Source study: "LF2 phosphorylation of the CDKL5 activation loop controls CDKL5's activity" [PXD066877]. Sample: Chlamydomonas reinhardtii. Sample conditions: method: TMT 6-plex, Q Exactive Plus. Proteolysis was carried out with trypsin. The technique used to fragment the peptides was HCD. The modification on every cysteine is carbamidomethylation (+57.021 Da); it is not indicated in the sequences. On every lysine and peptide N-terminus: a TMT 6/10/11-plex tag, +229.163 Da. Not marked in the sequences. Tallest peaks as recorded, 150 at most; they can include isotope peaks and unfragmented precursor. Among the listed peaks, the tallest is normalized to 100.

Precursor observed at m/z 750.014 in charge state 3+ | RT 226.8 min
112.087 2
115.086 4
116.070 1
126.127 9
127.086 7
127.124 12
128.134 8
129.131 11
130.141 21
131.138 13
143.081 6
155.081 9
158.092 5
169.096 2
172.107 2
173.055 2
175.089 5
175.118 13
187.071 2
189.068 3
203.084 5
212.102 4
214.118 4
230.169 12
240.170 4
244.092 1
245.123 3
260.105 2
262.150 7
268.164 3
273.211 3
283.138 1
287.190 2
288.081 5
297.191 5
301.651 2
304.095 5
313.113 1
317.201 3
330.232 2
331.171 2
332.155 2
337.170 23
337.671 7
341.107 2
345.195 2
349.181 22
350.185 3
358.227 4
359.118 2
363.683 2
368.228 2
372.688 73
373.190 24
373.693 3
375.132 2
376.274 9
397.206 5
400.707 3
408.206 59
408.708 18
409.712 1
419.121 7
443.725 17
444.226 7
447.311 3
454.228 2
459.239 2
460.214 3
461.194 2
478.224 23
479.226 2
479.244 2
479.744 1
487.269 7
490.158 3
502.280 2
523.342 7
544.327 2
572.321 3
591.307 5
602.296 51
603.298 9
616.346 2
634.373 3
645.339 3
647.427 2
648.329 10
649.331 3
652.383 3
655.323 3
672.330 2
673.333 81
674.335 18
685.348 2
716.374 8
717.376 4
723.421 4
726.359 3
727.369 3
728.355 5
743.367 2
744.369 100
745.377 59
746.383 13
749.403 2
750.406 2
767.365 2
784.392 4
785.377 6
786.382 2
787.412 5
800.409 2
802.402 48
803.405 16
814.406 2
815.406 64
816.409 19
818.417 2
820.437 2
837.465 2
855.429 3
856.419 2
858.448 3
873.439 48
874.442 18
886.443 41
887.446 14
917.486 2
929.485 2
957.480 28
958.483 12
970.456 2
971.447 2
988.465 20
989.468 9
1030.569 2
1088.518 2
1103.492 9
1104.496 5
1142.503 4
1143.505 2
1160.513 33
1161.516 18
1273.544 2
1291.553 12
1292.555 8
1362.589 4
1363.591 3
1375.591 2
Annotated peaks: R-NH3 immonium (112.09), internal-AA-CO (115.09), tag reporter (126.13), internal-GP-CO (127.09), tag reporter (127.12), tag reporter (128.13), tag reporter (129.13), tag reporter (130.14), tag reporter (131.14), internal-AA (143.08), internal-GP (155.08), y1-NH3 (158.09), internal-GD (173.06), internal-AM-CO (175.09), y1 (175.12), internal-DA (187.07), internal-MG (189.07), internal-AM (203.08), internal-GPG (212.10), internal-AAA (214.12), whole tag (230.17), internal-DAG (244.09), y2-NH3 (245.12), internal-AMG (260.11), y2 (262.15), internal-PGI (268.16), internal-AGPG (283.14), b1 (287.19), internal-GDD (288.08), internal-MGD (304.10), a2 (330.23), y3-H2O (331.17), y3-NH3 (332.16), y3 (349.18), y3 isotope (350.19), b2 (358.23), internal-GDDA (359.12), internal-AMGD (375.13), internal-PGIE (397.21), internal-MGDD (419.12), y4-H2O (460.21), y4-NH3 (461.19), y4 (478.22), y4 isotope (479.23), b3 (487.27), y5 (591.31), b4 (602.30), b4 isotope (603.30), a5 (645.34), y6 (648.33), y6 isotope (649.33), b5-H2O (655.32), b5 (673.33), b5 isotope (674.34), a6 (716.37), a6 isotope (717.38), b6-H2O (726.36), b6-H2O isotope (727.37), y7-NH3 (728.36), b6 (744.37), b6 isotope (745.38), b6 2nd isotope (746.38), y8-H2O (784.39), y8-NH3 (785.38), y8-NH3 isotope (786.38), a7 (787.41), y8 (802.40), y8 isotope (803.41), b7 (815.41), b7 isotope (816.41), y9-H2O (855.43), y9-NH3 (856.42), a8 (858.45), y9 (873.44), y9 isotope (874.44), b8 (886.44), b8 isotope (887.45), a9 (929.49), b9 (957.48), b9 isotope (958.48), y10-H2O (970.46), y10-NH3 (971.45), y10 (988.47), y10 isotope (989.47), b10 (1088.52), y11 (1103.49), y11 isotope (1104.50), y12-H2O (1142.50), y12-H2O isotope (1143.51), y12 (1160.51), y12 isotope (1161.52), y13-H2O (1273.54), y13 (1291.55), y13 isotope (1292.56), y14 (1362.59), y14 isotope (1363.59), b13 (1375.59)
Peptide: GAEDAAAAAMGDDAGPGIESSR 99%
Share of listed intensity explained: 77%
Protein match: Dynein axonemal intermediate chain 4 (BOP5, Q5XPS1)
Taxon: Chlamydomonas reinhardtii
Neutral mass: 2247.020 Da